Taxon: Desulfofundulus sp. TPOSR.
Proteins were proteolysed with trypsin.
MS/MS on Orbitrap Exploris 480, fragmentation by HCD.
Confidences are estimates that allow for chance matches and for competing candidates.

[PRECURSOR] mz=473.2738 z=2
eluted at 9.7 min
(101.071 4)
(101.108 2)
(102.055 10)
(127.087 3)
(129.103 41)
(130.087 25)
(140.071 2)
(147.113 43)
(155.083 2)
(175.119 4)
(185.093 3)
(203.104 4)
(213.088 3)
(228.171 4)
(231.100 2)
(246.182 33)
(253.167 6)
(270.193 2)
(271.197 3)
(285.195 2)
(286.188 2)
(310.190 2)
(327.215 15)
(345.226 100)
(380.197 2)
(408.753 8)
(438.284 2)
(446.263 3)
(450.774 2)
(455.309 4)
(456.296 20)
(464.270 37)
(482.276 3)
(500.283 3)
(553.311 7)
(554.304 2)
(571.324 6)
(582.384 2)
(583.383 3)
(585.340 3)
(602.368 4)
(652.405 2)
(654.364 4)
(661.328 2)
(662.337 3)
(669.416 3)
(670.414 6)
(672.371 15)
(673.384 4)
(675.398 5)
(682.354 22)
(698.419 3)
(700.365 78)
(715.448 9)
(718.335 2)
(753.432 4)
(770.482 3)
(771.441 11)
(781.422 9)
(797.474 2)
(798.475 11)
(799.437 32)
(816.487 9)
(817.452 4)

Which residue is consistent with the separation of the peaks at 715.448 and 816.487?
For a gap of 101.039, the match is threonine (T), with residue mass 101.048.

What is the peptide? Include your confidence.
ETIRAEVK - 0.99

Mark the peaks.
b6 = 700.365, y1 = 147.113, y1-H2O = 129.103, prec-H2O++ = 464.270, y2 = 246.182, b7 = 799.437, y1-NH3 = 130.087, b6-H2O = 682.354, a6 = 672.371, a7 = 771.441, y7-H2O = 798.475, a1 = 102.055, b7-H2O = 781.422, y6 = 715.448, y7 = 816.487, y7++ = 408.753, b5-H2O = 553.311, b5 = 571.324, y2-H2O = 228.171, y5 = 602.368, a2 = 203.104, y4 = 446.263, y5-NH3 = 585.340, b4-H2O = 482.276, b4 = 500.283, y6-NH3 = 698.419, b2-H2O = 213.088, internal IR = 270.193, imm. K = 101.108, b2 = 231.100, b5-NH3 = 554.304

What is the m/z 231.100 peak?
The peak at m/z 231.100 belongs to b2, i.e. the first 2 residues (ET), charge 1+.

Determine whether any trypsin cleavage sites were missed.
Missed sites: 1, after R4.

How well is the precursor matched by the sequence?
Referenced to the computed m/z of 473.2718, the error is +4.2 ppm.